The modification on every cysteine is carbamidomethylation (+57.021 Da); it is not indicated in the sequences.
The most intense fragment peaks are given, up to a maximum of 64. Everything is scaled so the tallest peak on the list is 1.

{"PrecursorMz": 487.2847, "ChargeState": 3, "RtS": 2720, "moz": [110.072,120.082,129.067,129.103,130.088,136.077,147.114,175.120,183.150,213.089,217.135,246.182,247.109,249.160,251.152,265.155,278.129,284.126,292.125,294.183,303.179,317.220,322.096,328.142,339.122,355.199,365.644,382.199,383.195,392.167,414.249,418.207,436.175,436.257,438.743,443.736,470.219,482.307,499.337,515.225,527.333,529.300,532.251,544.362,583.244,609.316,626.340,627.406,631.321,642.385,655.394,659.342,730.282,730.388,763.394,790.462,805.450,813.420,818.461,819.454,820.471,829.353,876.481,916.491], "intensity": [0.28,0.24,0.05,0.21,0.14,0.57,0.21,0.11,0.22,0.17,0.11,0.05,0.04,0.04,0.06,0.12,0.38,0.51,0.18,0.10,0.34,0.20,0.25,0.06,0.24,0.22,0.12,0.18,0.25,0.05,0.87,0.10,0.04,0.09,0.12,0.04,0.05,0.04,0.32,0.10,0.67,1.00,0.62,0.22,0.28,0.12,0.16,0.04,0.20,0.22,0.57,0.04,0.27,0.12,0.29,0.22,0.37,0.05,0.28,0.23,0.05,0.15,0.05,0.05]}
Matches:
  RSLGLQYLPDAVK (0.99)
Elemental formula: C66H110N18O19 | Bonds covered: 8 of 12 | Source protein: Ankyrin repeat and SOCS box protein 8 (ASB8, Q9H765) | Residues: 260-272 | Observed mass: 1458.832 Da | Order taken from the database: R1-G4, P9-D10
Matched peaks: 147.11 is y1 | 246.18 is y2 | 317.22 is y3 | 529.30 is y5 | 265.16 is y5^2 | 642.39 is y6 | 805.45 is y7 | 414.25 is b4 | 527.33 is b5 | 655.39 is b6 | 818.46 is b7 | 129.10 is y1-18 | 130.09 is y1-17 | 916.49 is y8-17 | 499.34 is a5 | 790.46 is a7 | 284.13 is int. PDA | 383.20 is int. PDAV | 136.08 is Y immonium

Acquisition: This one is from Homo sapiens. The proteins underwent trypsin digestion. How were the ions fragmented? By HCD.